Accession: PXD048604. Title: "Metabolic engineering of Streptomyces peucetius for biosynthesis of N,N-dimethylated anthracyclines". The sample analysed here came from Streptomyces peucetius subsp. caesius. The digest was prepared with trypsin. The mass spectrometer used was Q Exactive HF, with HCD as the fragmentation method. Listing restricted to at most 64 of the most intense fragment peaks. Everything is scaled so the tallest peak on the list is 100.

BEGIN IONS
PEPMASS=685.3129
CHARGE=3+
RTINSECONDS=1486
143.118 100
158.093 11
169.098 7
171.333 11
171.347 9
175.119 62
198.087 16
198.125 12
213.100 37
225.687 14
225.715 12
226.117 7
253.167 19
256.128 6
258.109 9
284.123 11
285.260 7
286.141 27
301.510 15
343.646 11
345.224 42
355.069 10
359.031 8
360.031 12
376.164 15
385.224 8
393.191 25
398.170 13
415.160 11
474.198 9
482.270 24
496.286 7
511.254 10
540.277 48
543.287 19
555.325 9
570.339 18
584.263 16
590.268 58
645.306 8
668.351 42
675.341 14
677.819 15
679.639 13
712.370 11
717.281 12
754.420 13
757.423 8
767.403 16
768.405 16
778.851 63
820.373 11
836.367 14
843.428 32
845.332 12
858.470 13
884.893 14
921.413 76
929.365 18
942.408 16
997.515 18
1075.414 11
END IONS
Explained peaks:
213.10 y2+ +HG
415.16 y4+ +SD
343.65 y6++ +RD
929.37 y9+ +GAD
884.89 y16++
590.27 y16+++
942.41 y17++ +D
286.14 b2+ +[Carbamidomethyl]-ID
555.33 b4+ +IR
767.40 b6+ +PD
997.52 b8+ +TE
820.37 b14++
921.41 b16++ +SD
143.12 a1+
679.64 prec-NH3+++
474.20 int. DRDS
482.27 int. DIRP
Likeliest peptide: [Carbamidomethyl]-IDIRPDTEQGADRDSDHG
Confidence in the match: high
Formula: C81H128N28O35; Intensity explained: 38%; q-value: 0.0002; Order not fixed by the main ion series: I3-R4, P5-D6, T7-E8, G10-D12, R13-D14, S15-D16, H17-G18